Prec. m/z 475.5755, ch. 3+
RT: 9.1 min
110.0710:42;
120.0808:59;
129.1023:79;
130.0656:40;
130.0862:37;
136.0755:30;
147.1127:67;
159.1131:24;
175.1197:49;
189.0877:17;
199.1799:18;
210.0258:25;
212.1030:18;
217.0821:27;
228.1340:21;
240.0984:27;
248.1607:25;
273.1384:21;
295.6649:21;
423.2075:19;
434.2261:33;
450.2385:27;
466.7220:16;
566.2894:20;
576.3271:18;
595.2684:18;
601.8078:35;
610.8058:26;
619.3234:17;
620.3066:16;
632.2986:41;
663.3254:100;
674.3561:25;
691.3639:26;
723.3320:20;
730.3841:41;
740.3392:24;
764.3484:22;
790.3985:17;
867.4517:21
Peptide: VSELEHENAQLR (90%)
Mods: none | Backbone bonds with an ion: 4 of 11 | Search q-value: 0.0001 | Protein match: Centrosomal protein of 78 kDa (CEP78, Q5JTW2) | Location: 484-495 | Species: Homo sapiens | Measured neutral mass: 1423.705 Da | Order taken from the database: S2-E5, E7-L11
Labelled peaks:
110.0710,immonium H
159.1131,a2
175.1197,y1
434.2261,y7^2+
610.8058,y10-H2O^2+
663.3254,y11^2+
730.3841,y6
867.4517,y7

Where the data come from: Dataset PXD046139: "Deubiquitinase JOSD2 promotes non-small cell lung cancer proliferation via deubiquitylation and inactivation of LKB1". The origin of the sample is Homo sapiens. Conditions of this sample: material: cell lysate affinity pull-down. Enzyme used for proteolysis: trypsin. Instrument: Q Exactive Plus, HCD.